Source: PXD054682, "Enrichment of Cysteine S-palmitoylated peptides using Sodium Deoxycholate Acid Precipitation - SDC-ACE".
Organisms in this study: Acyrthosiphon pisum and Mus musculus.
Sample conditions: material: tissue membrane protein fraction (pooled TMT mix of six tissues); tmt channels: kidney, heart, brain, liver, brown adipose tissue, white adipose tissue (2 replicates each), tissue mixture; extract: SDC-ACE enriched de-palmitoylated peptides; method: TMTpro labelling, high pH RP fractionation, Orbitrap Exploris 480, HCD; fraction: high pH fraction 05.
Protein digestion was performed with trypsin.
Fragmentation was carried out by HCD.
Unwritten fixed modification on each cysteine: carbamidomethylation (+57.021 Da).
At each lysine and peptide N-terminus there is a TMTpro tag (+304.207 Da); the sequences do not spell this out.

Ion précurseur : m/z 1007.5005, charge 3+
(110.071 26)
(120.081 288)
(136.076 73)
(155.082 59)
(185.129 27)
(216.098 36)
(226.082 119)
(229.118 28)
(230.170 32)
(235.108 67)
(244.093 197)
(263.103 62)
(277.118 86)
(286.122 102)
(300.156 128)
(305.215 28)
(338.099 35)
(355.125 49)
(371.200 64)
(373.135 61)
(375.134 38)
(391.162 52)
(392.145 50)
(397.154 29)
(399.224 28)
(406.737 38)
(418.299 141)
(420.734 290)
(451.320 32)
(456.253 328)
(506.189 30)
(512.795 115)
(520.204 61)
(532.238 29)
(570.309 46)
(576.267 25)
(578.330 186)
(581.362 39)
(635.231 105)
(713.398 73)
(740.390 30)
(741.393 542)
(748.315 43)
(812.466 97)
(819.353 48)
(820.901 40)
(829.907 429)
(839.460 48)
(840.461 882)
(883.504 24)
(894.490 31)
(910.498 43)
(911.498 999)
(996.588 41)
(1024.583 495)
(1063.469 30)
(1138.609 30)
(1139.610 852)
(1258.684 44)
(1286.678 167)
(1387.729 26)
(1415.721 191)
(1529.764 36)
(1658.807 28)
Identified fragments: 120.08 = imm(F); 371.20 = y(3)-18; 1063.47 = b(7); 305.22 = whole tag; 110.07 = imm(H)
Assignment: GPEECDAVALLSLINSCDHFVVDR [0.60] or SGTEETKIFVLDFDFDAADYE [0.15]
Another sequence also explains some of the peaks.